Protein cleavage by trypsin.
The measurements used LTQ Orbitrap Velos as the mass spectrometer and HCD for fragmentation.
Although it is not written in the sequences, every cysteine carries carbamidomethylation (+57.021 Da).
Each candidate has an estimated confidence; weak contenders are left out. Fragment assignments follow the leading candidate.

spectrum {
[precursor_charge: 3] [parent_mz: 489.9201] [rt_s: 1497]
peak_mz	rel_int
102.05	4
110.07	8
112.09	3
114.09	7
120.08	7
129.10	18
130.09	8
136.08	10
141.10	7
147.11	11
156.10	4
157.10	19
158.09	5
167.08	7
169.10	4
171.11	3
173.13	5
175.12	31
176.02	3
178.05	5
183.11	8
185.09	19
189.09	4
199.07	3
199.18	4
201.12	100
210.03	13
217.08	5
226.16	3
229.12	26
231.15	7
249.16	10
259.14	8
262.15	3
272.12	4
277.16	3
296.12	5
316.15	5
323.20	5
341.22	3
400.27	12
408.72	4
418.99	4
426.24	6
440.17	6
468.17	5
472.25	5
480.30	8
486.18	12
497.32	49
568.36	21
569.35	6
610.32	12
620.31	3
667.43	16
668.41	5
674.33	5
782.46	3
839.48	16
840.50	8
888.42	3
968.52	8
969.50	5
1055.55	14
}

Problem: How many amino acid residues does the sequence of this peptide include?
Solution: It has 14 residues.

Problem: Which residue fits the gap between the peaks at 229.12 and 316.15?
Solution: Subtraction gives 87.03, which matches the residue mass of serine (S) (87.03).

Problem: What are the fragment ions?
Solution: 175.12 y1 | 400.27 y3 | 497.32 y4 | 249.16 y4++ | 568.36 y5 | 667.43 y6 | 782.46 y7 | 839.48 y8 | 968.52 y9 | 1055.55 y10 | 620.31 y12++ | 229.12 b2 | 316.15 b3 | 158.09 y1-NH3 | 201.12 a2 | 141.10 internal AP-CO | 157.10 internal SP-CO | 167.08 internal SP-H2O | 169.10 internal AP | 171.11 internal VA | 185.09 internal SP | 189.09 internal SE-CO | 199.07 internal SE-H2O | 217.08 internal SE | 226.16 internal PK | 272.12 internal SPS | 323.20 internal PPK | 486.18 internal PSEGD | 102.05 imm. E | 112.09 imm. R-NH3 | 840.50 y8 isotope

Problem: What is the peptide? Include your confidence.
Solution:
  DLSPSEGDVAPPKR (0.99)

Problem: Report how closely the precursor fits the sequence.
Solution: Against the calculated m/z of 489.9195, the error is +1.3 ppm.

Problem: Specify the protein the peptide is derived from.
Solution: Capping protein inhibiting regulator of actin like (Cracdl, E9Q3M9), residues 610 to 623.

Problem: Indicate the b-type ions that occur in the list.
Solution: b2 and b3.

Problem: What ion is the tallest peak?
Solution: m/z 201.12 corresponds to a2, i.e. the first 2 residues (DL), charge 1+, minus CO.